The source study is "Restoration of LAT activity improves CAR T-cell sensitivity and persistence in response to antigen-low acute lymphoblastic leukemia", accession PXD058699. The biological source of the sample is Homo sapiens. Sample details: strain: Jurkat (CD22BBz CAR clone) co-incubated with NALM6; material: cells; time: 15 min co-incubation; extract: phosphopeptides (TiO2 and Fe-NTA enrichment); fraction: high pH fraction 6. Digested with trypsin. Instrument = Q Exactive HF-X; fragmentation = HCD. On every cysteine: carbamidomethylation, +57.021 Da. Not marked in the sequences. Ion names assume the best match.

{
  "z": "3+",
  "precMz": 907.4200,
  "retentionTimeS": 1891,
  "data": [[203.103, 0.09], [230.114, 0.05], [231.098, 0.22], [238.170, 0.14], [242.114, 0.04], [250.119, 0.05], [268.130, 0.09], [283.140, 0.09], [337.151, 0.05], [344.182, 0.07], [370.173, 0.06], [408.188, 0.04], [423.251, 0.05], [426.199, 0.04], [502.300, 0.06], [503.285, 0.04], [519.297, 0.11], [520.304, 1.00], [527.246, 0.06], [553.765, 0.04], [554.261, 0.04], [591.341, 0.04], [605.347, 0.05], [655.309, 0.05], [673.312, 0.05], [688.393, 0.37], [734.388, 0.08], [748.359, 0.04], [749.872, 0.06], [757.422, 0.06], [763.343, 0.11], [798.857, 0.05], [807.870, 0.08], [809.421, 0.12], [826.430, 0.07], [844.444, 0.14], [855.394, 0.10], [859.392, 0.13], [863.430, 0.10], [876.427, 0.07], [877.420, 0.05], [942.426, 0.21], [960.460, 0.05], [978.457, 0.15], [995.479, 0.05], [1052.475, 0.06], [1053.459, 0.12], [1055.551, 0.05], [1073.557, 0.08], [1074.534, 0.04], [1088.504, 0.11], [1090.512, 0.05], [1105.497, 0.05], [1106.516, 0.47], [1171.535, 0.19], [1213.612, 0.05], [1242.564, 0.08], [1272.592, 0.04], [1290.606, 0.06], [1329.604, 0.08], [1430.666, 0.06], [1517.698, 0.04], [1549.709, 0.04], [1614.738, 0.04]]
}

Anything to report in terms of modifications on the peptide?
Yes, as follows: a SILAC label on K4, phosphorylation on S18 and a SILAC label on K25.

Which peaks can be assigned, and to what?
203.103 → a2
230.114 → internal TQ
231.098 → b2
238.170 → y2
283.140 → internal PGQ
344.182 → b3
370.173 → internal PGQS
423.251 → y4
520.304 → y5
553.765 → b9^2
591.341 → y6
605.347 → b5
688.393 → y7
734.388 → b6
757.422 → y8-H3PO4
807.870 → y16^2
844.444 → y9-H3PO4
855.394 → y8
863.430 → b7
942.426 → y9
978.457 → b8
1052.475 → y10-H2O
1053.459 → y10-NH3
1073.557 → y11-H3PO4
1088.504 → b9-H2O
1106.516 → b9
1171.535 → y11
1242.564 → y12
1272.592 → b11-H2O
1290.606 → b11
1329.604 → y13
1549.709 → b14
1614.738 → y16

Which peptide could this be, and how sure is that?
TEIK(+4)EEEDQPSTSATQSS(ph)PAPGQSK(+4)
Confidence: 99%

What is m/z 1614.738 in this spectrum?
The identity of the m/z 1614.738 peak is y16: the last 16 residues (PSTSATQSSPAPGQSK), charge 1+.